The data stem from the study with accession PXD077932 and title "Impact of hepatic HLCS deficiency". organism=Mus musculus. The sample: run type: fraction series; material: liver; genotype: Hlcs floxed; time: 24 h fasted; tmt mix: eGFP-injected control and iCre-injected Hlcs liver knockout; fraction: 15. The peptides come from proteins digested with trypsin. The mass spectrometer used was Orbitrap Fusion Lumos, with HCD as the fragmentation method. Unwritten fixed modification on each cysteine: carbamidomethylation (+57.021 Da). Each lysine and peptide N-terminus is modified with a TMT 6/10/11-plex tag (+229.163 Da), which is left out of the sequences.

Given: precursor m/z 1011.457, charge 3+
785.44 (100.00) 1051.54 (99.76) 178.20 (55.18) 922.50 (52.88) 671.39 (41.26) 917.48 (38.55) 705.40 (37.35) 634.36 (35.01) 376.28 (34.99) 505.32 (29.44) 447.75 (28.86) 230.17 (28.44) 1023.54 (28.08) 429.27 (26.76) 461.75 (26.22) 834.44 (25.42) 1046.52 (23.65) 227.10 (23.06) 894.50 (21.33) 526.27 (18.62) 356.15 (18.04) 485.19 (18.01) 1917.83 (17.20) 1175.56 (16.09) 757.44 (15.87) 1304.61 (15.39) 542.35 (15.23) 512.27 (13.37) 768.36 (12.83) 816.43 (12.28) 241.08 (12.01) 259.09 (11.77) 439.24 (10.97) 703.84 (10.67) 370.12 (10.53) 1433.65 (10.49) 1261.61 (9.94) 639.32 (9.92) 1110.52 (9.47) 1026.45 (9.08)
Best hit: AQLENHEPEEEEEEEM(ox)EAEEK, 0.99
PTMs: oxidation on M16
Formula: C119[13C]8H196N28[15N]2O53S
Matched intensity: 88%
Bonds covered: 16 of 20
Source protein: RNA polymerase II-associated factor 1 homolog (Paf1, Q8K2T8)
Protein positions: 369-389
Observed mass: 3031.349 Da
Order not fixed by the main ion series: A1-Q2, P8-E9
Fragment annotation:
785.44 (100.00)(b5) 1051.54 (99.76)(b7) 178.20 (55.18)(n/a) 922.50 (52.88)(b6) 671.39 (41.26)(b4) 917.48 (38.55)(y6-CH4SO) 705.40 (37.35)(y4) 634.36 (35.01)(y3) 376.28 (34.99)(y1) 505.32 (29.44)(y2) 447.75 (28.86)(n/a) 230.17 (28.44)(intact tag) 1023.54 (28.08)(a7) 429.27 (26.76)(b2) 461.75 (26.22)(b6 2+) 834.44 (25.42)(y5) 1046.52 (23.65)(y7-CH4SO) 227.10 (23.06)(internal EP) 894.50 (21.33)(a6) 526.27 (18.62)(b7 2+) 356.15 (18.04)(internal EPE) 485.19 (18.01)(internal EPEE) 1917.83 (17.20)(y14-CH4SO) 1175.56 (16.09)(y8-CH4SO) 757.44 (15.87)(a5) 1304.61 (15.39)(y9-CH4SO) 542.35 (15.23)(b3) 512.27 (13.37)(n/a) 768.36 (12.83)(b11 2+) 816.43 (12.28)(y5-H2O) 241.08 (12.01)(internal EE-H2O) 259.09 (11.77)(internal EE) 439.24 (10.97)(n/a) 703.84 (10.67)(b10 2+) 370.12 (10.53)(n/a) 1433.65 (10.49)(y10-CH4SO) 1261.61 (9.94)(n/a) 639.32 (9.92)(b9 2+) 1110.52 (9.47)(y7) 1026.45 (9.08)(b15 2+)